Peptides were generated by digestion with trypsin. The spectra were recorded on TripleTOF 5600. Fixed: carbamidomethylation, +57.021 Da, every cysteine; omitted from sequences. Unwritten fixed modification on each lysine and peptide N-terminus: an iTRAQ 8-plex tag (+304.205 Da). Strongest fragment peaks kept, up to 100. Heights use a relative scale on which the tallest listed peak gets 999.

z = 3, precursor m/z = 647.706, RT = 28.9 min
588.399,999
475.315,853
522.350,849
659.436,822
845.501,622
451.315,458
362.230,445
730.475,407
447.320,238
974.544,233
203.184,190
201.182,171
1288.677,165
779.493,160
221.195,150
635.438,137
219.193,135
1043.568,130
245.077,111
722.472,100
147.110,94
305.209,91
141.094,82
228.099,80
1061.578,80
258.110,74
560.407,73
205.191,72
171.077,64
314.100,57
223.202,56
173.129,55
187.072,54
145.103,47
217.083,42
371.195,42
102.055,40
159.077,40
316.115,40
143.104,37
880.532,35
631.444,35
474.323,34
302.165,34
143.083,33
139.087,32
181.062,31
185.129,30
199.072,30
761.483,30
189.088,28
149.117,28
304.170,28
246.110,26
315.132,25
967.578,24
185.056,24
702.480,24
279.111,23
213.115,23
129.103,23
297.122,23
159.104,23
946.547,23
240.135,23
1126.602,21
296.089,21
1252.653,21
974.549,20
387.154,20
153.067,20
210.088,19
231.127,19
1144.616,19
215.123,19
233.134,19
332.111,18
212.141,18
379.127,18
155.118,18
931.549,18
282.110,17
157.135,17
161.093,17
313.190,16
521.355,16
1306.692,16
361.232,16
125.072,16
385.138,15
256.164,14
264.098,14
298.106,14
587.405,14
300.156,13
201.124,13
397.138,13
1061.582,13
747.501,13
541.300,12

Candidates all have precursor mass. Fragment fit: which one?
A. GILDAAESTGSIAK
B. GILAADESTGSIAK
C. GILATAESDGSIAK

Which one? B, GILAADESTGSIAK.

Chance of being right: 99%
Peak labels: 451.315: y1 +K, 522.350: y2 +A, 635.438: y3 +I, 722.472: y4 +S, 779.493: y5 +G, 880.532: y6 +T, 967.578: y7 +S, 362.230: b1 +G, 475.315: b2 +I, 588.399: b3 +L, 659.436: b4 +A, 730.475: b5 +A, 845.501: b6 +D, 974.544: b7 +E, 1061.578: b8 +S, 1306.692: b11 +TGS, 761.483: y5-H2O, 1043.568: b8-H2O, 1144.616: b9-H2O, 1288.677: b11-H2O, 447.320: a2, 560.407: a3, 631.444: a4, 702.480: a5, 946.547: a7, 143.083: AA internal, 157.135: LA-CO internal, 159.077: TG internal, 161.093: ST-CO internal, 171.077: ST-H2O internal, 173.129: SI-CO internal, 185.129: LA internal, 187.072: AD internal, 189.088: ST internal, 199.072: ES-H2O internal, 201.124: SI internal, 217.083: ES internal, 228.099: STG-H2O internal, 245.077: DE internal, 246.110: STG internal, 256.164: LAA internal, 258.110: AAD internal, 314.100: DES-H2O internal, 316.115: ADE internal, 332.111: DES internal, 102.055: immonium E, 305.209: intact tag